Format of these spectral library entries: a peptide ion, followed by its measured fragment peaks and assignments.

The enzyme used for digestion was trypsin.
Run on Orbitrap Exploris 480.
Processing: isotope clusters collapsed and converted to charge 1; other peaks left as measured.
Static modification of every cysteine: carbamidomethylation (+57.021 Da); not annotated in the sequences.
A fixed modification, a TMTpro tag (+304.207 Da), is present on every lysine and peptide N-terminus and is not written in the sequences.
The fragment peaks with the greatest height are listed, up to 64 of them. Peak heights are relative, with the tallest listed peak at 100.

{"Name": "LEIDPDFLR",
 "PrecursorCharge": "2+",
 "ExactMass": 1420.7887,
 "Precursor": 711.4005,
 "ms2": {"647.349": [100, "y5"],"1265.669": 36,"435.270": [29, "y3"],"775.450": [22, "b4"],"120.080": [20, "F immonium"],"175.119": [20, "y1"],"1421.792": [17, "precursor"],"227.081": 12,"110.071": 12,"1083.571": 11,"547.339": [9, "b2"],"987.530": [9, "b6"],"230.169": 8,"213.087": [7, "int(DP)"],"418.297": [6, "b1"],"136.075": 6,"360.155": [5, "int(PDF)"],"451.319": 5,"305.213": [4, "intact tag"],"855.462": 4,"1262.656": 4,"592.325": 3,"390.303": [3, "a1"],"158.092": [2, "y1-NH3"],"630.325": [2, "y5-NH3"],"193.065": 2,"679.430": 2,"243.133": [2, "int(EI)"],"1248.646": 2,"1270.417": 2,"157.173": 2,"875.458": [2, "y7"],"112.087": [2, "R-NH3 immonium"],"660.422": [2, "b3"],"418.245": [2, "y3-NH3"],"351.158": 1,"657.404": 1,"307.133": 1,"288.202": [1, "y2"],"505.291": 1,"233.164": 1,"123.322": 1,"515.513": 1,"325.142": 1,"403.365": 1,"267.120": 1,"283.529": 1,"404.947": 1,"471.625": 1}}
Probability: 99%

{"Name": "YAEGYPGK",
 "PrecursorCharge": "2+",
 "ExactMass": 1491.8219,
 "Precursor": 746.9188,
 "ms2": {"605.393": [100, "y3"],"1492.830": [52, "precursor"],"227.084": 48,"1336.695": 47,"888.442": [40, "b5"],"230.170": 28,"433.272": 25,"305.214": [24, "intact tag"],"227.073": 18,"451.319": [16, "y1"],"468.276": [14, "b1"],"860.442": [13, "a5"],"825.480": [11, "y5"],"1012.290": 11,"440.282": [10, "a1"],"539.311": [10, "b2"],"1054.163": 9,"668.354": [9, "b3"],"288.133": 9,"937.159": 9,"569.079": 9,"822.324": 9,"121.926": 8,"656.081": 8,"125.190": 8,"301.847": 8,"221.087": 8,"146.958": 8,"911.909": 8,"388.285": 8,"113.199": 8,"379.434": 7,"199.102": 7,"355.606": 7,"154.701": 7}}
Probability: 95%

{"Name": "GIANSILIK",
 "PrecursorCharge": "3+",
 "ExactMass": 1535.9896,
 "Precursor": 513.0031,
 "ms2": {"451.320": [100, "y1"],"729.420": [78, "b5-H2O"],"747.432": [70, "b5"],"564.404": [69, "y2"],"546.357": [49, "b3"],"677.488": [44, "y3"],"660.400": [37, "b4"],"475.319": [37, "b2"],"227.083": 35,"199.180": 14,"151.133": 12,"230.170": 10,"362.236": [10, "b1"],"305.214": [9, "intact tag"],"860.515": [8, "b6"],"184.072": 7,"311.651": 6,"120.080": 5,"168.138": 5,"232.586": 5,"719.435": [5, "a5"],"195.661": 5,"186.088": [5, "int(AN)"],"1238.097": 5,"471.126": 5,"973.607": [4, "b7"],"516.953": 4,"313.949": 4,"969.013": 4,"204.013": 4}}
Probability: 99%

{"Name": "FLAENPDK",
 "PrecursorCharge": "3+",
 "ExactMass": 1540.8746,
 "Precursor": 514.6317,
 "ms2": {"320.224": 100,"336.219": 73,"452.281": [55, "b1"],"227.082": 46,"321.208": 41,"663.397": [41, "y3"],"565.365": [41, "b2"],"451.319": [38, "y1"],"566.345": [36, "y2"],"636.401": [35, "b3"],"305.214": [31, "intact tag"],"323.224": 29,"136.075": 26,"765.444": [22, "b4"],"332.203": [21, "y3^2+"],"230.169": 19,"436.253": 15,"210.025": 14,"318.208": 14,"552.365": 13,"120.080": [13, "F immonium"],"631.405": 13,"388.287": 11,"159.091": 11,"680.425": 11,"168.102": 10,"188.122": 10,"418.298": 10,"331.711": 9,"535.298": 9,"305.128": 9,"119.081": 8,"767.481": 8,"244.177": 8,"372.196": 7,"110.071": 7,"737.453": [7, "a4"],"214.118": 6,"424.288": [6, "a1"],"322.154": 6,"150.092": 6,"420.242": 5,"120.183": 5,"319.222": 5,"258.111": 5,"260.106": 4,"1590.518": 4,"248.193": 4,"1492.635": 4,"1583.323": 4,"505.762": 4,"565.155": 4,"417.288": 4,"879.479": [4, "b5"],"738.050": 4,"1427.438": 4,"450.315": 4,"166.096": 4,"173.128": 4,"226.081": 4,"167.119": 4,"468.809": 4,"1257.609": 3,"145.060": 3}}
Probability: 99%

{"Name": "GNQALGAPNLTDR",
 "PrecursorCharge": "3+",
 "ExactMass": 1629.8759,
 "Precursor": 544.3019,
 "ms2": {"604.336": [100, "b3"],"715.371": [93, "y6"],"783.466": 67,"1025.611": 52,"110.071": 52,"844.431": 42,"476.278": [42, "b2"],"550.388": 40,"175.119": [39, "y1"],"451.319": 34,"646.410": 33,"668.356": 32,"676.375": 29,"238.643": 26,"272.171": 25,"675.374": [24, "b4"],"247.156": 24,"539.313": 23,"305.214": [21, "intact tag"],"1096.650": 21,"173.055": 21,"212.102": 21,"843.431": [21, "y8"],"210.025": 20,"136.075": 20,"227.084": 20,"493.304": 13,"376.251": 13,"230.170": 12,"1151.675": 12,"323.224": 11,"227.073": 11,"338.190": 11,"321.208": 11,"156.076": 11,"362.235": [10, "b1"],"577.340": 10,"619.321": 10,"294.660": 9,"983.477": 9,"957.519": [9, "y9 isotope"],"186.087": 8,"798.403": 8,"956.510": [8, "y9"],"618.320": [8, "y5"],"817.404": 8,"190.082": 7,"178.053": 7,"449.279": 7,"320.225": 7,"336.220": 7,"123.988": 6,"120.080": 6,"246.156": 6,"172.072": 5,"854.419": 5,"1511.490": 5,"434.257": 5,"242.149": [5, "int(ALG)"],"448.779": 5,"348.256": 5,"169.061": 4,"1419.436": 4,"167.118": 4}}
Probability: 99%